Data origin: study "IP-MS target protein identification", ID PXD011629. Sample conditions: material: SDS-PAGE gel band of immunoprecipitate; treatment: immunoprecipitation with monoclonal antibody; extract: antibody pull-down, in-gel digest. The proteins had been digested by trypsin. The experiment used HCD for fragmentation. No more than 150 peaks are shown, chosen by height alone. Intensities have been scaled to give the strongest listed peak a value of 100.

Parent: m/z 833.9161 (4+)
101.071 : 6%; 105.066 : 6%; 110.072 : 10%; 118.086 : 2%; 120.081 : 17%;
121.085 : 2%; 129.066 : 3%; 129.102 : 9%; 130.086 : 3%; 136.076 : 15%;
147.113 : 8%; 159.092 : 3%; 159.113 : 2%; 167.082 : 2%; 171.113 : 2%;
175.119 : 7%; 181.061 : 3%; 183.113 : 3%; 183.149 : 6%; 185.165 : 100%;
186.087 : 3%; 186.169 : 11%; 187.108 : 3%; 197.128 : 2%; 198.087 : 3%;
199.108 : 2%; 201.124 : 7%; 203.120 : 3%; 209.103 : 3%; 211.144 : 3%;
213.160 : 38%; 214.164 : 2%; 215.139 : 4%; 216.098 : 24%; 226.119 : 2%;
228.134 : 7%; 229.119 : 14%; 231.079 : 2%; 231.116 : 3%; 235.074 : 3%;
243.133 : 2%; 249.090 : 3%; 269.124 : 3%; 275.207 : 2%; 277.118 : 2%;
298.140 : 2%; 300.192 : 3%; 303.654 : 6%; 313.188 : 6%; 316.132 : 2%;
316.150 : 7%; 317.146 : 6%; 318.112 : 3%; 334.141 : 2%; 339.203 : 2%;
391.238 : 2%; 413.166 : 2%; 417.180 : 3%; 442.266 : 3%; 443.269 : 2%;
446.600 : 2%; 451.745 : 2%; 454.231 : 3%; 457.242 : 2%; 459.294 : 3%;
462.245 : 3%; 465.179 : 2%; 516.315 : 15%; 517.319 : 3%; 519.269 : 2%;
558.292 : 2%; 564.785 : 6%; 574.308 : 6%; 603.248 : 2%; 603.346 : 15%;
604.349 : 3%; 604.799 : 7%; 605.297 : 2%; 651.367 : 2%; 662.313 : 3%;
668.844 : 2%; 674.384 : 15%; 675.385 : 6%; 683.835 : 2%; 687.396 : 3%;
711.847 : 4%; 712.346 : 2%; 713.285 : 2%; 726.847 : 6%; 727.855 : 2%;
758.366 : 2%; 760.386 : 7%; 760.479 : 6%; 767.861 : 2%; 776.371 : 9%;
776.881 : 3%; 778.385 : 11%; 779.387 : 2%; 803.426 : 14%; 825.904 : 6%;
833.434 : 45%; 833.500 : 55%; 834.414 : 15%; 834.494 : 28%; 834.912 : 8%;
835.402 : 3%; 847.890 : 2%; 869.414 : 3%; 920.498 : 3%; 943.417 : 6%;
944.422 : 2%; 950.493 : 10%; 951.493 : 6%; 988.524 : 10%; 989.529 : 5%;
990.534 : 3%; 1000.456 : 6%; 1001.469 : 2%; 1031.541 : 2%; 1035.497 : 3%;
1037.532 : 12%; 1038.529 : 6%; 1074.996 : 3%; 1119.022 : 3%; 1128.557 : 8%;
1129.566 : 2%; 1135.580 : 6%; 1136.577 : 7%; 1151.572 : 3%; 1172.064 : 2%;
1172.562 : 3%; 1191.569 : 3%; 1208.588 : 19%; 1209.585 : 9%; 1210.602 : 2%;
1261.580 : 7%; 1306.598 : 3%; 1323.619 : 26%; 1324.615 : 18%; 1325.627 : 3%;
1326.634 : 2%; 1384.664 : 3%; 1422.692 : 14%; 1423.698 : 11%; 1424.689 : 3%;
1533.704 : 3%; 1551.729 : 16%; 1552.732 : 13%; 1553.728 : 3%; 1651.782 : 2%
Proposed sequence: LVSQTGPVHAPIFTM(ox)SVEVDGNSFEASGPSKK
Confidence: 0.99
Molecular formula: C146H230N38O49S | Theoretical neutral mass: 3331.6395 Da | Error: -1.2 ppm | Bonds covered: 19 of 31 | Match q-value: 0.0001 | Protein: Interleukin enhancer-binding factor 3 (ILF3, Q12906) | Species: Homo sapiens | Observed mass: 3331.635 Da | Order not fixed by the main ion series: L1-V2, Q4-A10, P11-M15, P29-S30
Explained peaks: 185.17 [a2], 213.16 [b2], 1323.62 [y13], 216.10 [int. SQ], 1208.59 [y12], 1324.62 [y13 isotope], 120.08 [imm(F)], 1551.73 [y15], 674.38 [y7], 603.35 [y6], 516.32 [y5], 803.43 [y8], 229.12 [int. VE], 1422.69 [y14], 1552.73 [y15 isotope], 1037.53 [y10], 186.17 [a2 isotope], 1423.70 [y14 isotope], 950.49 [y9], 110.07 [imm(H)], 129.10 [y1-H2O], 776.37 [y15^2], 1209.59 [y12 isotope], 147.11 [y1], 316.15 [int. SVE], 201.12 [int. VE-CO], 604.80 [y12^2], 101.07 [imm(Q)], 951.49 [y9 isotope], 317.15 [int. SQT], 675.39 [y7 isotope], 1038.53 [y10 isotope], 825.90 [y16^2], 313.19 [int. PSK], 183.15 [int. PI-CO], 711.85 [y14^2], 1325.63 [y13 2nd isotope], 1306.60 [y13-NH3], 211.14 [int. PI], 130.09 [y1-NH3], 198.09 [int. SQ-H2O], 249.09 [int. TM(ox)], 604.35 [y6 isotope], 300.19 [b3], 187.11 [int. VS], 235.07 [int. M(ox)S], 869.41 [y17^2], 459.29 [y4], 1191.57 [y12-NH3], 442.27 [y4-NH3], 1172.56 [y22^2 isotope], 662.31 [y13^2], 517.32 [y5 isotope], 1424.69 [y14 2nd isotope], 1553.73 [y15 2nd isotope], 209.10 [int. HA], 1151.57 [y11], 159.11 [int. VS-CO], 1326.63 [y13 3rd isotope], 1172.06 [y22^2], 214.16 [b2 isotope], 197.13 [int. PV], 767.86 [y15-NH3^2], 316.13 [int. M(ox)SV-H2O], 451.75 [b9-NH3^2], 277.12 [int. FE], 605.30 [y12^2 isotope], 275.21 [y2], 298.14 [int. SVE-H2O], 121.09 [imm(F) isotope], 519.27 [y10^2], 334.14 [int. M(ox)SV], 231.08 [int. TM(ox)-H2O], 712.35 [y14^2 isotope]